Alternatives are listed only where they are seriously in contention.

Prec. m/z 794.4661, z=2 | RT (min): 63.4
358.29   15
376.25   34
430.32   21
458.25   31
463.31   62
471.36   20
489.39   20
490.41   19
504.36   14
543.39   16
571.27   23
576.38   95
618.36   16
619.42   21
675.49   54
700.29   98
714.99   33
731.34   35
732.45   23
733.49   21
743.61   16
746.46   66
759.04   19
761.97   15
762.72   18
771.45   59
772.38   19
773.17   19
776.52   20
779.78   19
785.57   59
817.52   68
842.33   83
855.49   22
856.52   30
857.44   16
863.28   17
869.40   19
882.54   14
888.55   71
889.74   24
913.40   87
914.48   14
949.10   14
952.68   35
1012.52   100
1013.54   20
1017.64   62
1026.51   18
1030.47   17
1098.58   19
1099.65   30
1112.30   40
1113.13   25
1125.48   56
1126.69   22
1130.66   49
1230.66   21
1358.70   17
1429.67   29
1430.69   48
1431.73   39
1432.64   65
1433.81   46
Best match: [TMT6plex]-C[Nethylmaleimide]LEAAAVLSK[TMT6plex]
Est. probability: 99%
PTMs: a TMT 6/10/11-plex tag on the N-terminus, N-ethylmaleimide on C1 and a TMT 6/10/11-plex tag on K10; Molecular formula: C65[13C]8H124N14[15N]2O20S; Monoisotopic mass: 1586.9108 Da; Precursor mass error: +4.3 ppm; Share of listed intensity explained: 57%; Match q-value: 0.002; Protein match: Pyruvate dehydrogenase E1 component subunit beta, mitochondrial (Pdhb, Q9D051); Organism: Mus musculus; Observed mass: 1586.918 Da; Specificity: one end was not made by the enzyme; Residues whose order the peaks leave open: none
Interpreted peaks: y1-H2O (358.29); y1 (376.25); a1 (430.32); b1 (458.25); y2 (463.31); a2 (543.39); b2 (571.27); y3 (576.38); y4 (675.49); b3 (700.29); y5 (746.46); b4 (771.45); b4 iso1 (772.38); prec-H2O^2+ (785.57); y6 (817.52); b5 (842.33); y7 (888.55); y7 iso1 (889.74); b6 (913.40); b6 iso1 (914.48); b7 (1012.52); b7 iso1 (1013.54); y8 (1017.64); b8 (1125.48); y9 (1130.66)

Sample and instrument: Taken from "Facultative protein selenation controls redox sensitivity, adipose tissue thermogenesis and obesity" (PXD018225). Species of origin: Mus musculus. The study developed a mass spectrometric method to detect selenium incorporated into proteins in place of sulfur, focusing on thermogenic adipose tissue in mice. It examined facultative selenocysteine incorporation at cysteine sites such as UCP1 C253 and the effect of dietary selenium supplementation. Protease used: trypsin. Precursors were fragmented using CID; instrument: LTQ Orbitrap Velos. Fragments were measured at unit resolution, so match them within 0.5 m/z.